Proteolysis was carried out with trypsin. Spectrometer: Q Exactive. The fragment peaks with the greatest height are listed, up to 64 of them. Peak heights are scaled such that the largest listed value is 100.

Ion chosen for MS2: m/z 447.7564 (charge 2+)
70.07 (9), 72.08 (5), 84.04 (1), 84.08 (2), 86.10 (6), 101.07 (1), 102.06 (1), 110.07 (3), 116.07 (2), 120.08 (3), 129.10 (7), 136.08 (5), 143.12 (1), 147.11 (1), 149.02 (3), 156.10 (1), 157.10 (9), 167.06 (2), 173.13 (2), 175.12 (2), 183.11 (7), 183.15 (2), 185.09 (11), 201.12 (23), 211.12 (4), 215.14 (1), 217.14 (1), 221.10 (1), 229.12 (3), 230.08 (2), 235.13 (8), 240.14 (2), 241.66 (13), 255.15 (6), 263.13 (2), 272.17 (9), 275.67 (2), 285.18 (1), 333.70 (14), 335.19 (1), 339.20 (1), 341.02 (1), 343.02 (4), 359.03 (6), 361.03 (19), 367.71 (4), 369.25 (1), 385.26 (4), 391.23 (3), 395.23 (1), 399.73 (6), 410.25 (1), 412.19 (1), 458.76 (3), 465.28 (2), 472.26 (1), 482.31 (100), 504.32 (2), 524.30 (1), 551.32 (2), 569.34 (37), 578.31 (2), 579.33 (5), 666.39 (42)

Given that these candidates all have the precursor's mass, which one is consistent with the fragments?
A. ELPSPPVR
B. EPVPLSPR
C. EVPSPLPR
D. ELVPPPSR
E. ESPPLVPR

C
Matched b and y ions by option: 1 for A, 4 for B, 10 for C, 1 for D and 2 for E.

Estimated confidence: 99%
Fragment matches:
70.07: imm(P)
72.08: imm(V)
84.04: imm(E-H2O)
86.10: imm(L/I)
102.06: a1
157.10: int(PS-CO)
175.12: y1
185.09: int(PS)
201.12: a2
229.12: b2
241.66: y4 2+
255.15: y2-NH3
272.17: y2
285.18: y5 2+
333.70: y6 2+
385.26: y3
395.23: int(PSPL)
465.28: y4-NH3
482.31: y4
569.34: y5
666.39: y6